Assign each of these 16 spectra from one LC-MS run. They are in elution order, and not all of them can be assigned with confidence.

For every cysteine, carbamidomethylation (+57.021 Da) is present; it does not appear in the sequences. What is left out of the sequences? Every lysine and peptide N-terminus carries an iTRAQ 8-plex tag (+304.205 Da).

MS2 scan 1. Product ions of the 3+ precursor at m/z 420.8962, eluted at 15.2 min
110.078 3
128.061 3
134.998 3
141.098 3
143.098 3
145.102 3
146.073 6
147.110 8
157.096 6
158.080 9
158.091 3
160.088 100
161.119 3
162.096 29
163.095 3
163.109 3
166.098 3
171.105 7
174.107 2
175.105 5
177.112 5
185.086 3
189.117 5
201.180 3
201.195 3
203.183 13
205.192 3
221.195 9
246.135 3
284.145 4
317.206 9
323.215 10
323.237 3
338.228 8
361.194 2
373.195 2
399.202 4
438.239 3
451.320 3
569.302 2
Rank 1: no confident match

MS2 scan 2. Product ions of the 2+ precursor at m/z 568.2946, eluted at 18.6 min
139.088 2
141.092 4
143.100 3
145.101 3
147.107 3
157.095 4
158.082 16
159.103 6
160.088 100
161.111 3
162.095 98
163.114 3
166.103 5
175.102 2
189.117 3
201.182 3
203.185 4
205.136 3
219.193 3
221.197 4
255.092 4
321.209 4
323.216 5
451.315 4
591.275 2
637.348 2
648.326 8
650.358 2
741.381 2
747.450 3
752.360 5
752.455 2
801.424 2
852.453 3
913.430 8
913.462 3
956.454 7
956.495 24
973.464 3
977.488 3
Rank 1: no peptide assigned

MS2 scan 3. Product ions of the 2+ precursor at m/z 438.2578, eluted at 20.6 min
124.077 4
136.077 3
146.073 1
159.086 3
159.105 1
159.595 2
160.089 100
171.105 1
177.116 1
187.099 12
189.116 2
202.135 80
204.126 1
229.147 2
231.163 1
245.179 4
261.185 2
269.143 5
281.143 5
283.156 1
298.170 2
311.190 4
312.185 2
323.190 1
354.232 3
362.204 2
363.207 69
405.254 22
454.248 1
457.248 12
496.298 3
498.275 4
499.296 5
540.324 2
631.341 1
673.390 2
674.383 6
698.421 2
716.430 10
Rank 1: no peptide assigned

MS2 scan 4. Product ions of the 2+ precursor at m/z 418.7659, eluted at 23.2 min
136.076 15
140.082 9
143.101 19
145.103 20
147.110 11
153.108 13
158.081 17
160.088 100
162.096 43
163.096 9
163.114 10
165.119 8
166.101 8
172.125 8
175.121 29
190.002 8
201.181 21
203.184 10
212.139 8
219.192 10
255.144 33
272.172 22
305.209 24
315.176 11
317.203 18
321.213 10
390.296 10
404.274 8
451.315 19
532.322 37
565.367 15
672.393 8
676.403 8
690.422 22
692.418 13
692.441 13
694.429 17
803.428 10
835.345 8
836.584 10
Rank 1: no reliable match

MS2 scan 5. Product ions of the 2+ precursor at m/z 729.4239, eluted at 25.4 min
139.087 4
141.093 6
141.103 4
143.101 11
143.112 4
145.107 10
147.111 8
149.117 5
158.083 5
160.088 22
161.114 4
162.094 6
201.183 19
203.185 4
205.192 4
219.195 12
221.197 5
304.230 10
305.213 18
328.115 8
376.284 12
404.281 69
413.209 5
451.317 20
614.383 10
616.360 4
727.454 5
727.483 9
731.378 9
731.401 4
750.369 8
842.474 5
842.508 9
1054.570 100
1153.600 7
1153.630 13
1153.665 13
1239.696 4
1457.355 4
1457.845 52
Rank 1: VPDDIYK, probability 0.98
Identified fragments: 305.213 [tag ion] | 328.115 [int(PDD)] | 376.284 [a1] | 404.281 [b1] | 451.317 [y1] | 614.383 [y2] | 616.360 [b3] | 727.454 [y3] | 731.378 [b4] | 1054.570 [y6] | 1457.845 [precursor]

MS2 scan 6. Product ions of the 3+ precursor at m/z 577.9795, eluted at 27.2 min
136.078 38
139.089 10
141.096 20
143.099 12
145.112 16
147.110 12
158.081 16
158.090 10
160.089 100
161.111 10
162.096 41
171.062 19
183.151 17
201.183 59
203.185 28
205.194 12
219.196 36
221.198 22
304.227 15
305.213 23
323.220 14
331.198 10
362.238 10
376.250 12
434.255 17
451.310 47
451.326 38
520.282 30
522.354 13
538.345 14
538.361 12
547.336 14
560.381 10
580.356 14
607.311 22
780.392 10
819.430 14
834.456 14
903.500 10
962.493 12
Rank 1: unidentified

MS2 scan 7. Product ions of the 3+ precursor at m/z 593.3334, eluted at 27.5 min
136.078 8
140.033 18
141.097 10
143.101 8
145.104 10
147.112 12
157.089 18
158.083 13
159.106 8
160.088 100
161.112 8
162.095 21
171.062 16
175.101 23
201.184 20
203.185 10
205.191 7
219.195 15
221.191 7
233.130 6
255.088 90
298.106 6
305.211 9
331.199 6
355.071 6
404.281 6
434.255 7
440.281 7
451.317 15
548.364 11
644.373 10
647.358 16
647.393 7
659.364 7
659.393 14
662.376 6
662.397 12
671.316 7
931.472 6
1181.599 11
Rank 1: no confident match

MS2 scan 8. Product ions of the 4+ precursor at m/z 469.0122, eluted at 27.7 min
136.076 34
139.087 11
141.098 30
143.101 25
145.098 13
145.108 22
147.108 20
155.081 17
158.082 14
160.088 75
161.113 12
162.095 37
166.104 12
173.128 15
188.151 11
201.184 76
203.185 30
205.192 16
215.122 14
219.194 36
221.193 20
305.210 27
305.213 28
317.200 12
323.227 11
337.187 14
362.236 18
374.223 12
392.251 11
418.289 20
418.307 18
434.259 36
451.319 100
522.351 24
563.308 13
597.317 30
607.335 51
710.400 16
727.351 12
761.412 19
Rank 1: VTGADVPM[+15.9949]PYAK, probability 0.90
Identified fragments: 136.076 [immonium Y] | 305.213 [tag ion] | 451.319 [y1] | 522.351 [y2] | 563.308 [y7(2+)]

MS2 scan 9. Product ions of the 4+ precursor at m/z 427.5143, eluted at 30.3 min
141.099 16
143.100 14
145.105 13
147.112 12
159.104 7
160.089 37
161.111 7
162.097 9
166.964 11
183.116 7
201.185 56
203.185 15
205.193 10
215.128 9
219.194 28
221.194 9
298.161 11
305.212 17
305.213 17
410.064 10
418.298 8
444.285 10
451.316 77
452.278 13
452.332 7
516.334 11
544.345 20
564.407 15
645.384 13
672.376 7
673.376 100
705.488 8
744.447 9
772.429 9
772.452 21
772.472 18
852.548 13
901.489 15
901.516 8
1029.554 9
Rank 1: no peptide assigned

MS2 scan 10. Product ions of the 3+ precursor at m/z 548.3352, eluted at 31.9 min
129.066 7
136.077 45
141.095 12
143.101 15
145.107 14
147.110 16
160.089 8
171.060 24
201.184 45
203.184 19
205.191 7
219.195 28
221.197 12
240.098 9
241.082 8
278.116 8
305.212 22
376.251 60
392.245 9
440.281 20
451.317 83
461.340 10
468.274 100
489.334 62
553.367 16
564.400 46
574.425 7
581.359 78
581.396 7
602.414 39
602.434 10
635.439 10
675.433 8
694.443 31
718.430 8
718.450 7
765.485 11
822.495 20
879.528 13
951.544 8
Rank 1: YLLQEQLK, probability 0.99
Identified fragments: 136.077 [immonium Y] | 305.212 [tag ion] | 440.281 [a1] | 451.317 [y1] | 468.274 [b1] | 553.367 [a2] | 564.400 [y2] | 581.359 [b2] | 675.433 [y3-NH3] | 694.443 [b3] | 822.495 [b4] | 951.544 [b5]

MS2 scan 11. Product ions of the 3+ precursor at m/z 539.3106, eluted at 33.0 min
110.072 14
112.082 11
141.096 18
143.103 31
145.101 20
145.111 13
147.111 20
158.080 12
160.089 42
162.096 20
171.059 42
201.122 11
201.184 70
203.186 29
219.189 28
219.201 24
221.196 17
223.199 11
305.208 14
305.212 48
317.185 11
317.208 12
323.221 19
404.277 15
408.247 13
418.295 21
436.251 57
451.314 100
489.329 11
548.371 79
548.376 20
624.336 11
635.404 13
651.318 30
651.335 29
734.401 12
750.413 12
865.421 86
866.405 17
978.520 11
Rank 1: unassigned

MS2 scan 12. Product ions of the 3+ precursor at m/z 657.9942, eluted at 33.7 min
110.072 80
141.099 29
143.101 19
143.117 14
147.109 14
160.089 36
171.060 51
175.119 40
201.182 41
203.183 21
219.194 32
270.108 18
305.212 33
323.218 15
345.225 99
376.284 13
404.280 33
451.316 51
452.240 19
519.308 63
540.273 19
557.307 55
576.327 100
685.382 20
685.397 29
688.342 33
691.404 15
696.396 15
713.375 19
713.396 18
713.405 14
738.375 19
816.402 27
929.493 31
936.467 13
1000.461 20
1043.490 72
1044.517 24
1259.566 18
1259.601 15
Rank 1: M[+15.9949]AGSAFDFENMK, probability 0.90
Identified fragments: 305.212 [tag ion] | 451.316 [y1] | 452.240 [b1] | 696.396 [y3] | 738.375 [b5] | 936.467 [b7-CH4SO] | 1000.461 [b7]

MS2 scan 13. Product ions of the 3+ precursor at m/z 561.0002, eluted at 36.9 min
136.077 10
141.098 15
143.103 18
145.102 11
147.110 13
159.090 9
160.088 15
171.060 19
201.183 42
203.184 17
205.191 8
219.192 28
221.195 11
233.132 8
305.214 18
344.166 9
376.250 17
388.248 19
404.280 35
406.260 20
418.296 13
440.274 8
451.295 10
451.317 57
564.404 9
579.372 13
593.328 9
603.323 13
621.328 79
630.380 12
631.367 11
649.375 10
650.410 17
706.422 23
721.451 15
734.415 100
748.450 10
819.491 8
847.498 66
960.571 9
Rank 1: no peptide assigned

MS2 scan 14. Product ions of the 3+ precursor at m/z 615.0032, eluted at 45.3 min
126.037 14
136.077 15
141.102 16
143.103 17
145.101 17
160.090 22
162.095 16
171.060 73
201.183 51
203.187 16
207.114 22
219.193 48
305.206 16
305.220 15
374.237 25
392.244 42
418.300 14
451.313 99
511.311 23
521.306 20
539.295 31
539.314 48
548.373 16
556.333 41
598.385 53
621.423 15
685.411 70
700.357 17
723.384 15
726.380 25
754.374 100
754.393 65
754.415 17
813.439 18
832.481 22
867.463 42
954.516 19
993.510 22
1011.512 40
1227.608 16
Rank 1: unknown

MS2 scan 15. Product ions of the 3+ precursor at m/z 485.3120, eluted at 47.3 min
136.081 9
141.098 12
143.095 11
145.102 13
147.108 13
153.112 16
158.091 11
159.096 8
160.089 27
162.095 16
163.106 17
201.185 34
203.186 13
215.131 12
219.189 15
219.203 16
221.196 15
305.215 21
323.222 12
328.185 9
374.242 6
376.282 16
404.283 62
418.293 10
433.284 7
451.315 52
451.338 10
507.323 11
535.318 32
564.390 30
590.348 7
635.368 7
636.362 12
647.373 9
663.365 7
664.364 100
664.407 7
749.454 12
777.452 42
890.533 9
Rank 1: VMELLLK, probability 0.45 or VMEIILK, probability 0.45
The I/L forms fit the peaks equally well.
Identified fragments (first sequence): 305.215 [tag ion] | 376.282 [a1] | 404.283 [b1] | 451.315 [y1] | 507.323 [a2] | 535.318 [b2] | 636.362 [a3] | 664.364 [b3] | 749.454 [a4] | 777.452 [b4] | 890.533 [b5]

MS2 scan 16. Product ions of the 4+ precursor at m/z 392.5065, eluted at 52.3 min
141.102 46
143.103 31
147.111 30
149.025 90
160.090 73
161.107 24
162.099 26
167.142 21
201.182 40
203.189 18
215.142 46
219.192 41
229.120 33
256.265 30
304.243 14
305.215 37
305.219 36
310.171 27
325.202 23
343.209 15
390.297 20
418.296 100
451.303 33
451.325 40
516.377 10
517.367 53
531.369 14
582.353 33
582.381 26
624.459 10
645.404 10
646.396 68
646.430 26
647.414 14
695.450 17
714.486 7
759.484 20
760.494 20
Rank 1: IVEILLMK, probability 0.99
Identified fragments: 305.215 [tag ion] | 390.297 [a1] | 418.296 [b1] | 451.325 [y1] | 517.367 [b2] | 582.353 [y2] | 646.396 [b3] | 695.450 [y3] | 759.484 [b4]

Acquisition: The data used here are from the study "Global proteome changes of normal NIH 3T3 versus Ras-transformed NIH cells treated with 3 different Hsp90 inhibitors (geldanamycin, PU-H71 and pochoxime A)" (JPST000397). The sample was taken from Mus musculus. Conditions of this sample: material: cultured fibroblast cells; time: 24 h treatment; medium: DMEM with 10% fetal bovine serum; mixed in run: normal NIH-3T3 and Ras-transformed NIH-3T3 cells treated with vehicle (DMSO), geldanamycin, PU-H71 or pochoxime A. Protease used: trypsin. The instrument was TripleTOF 5600.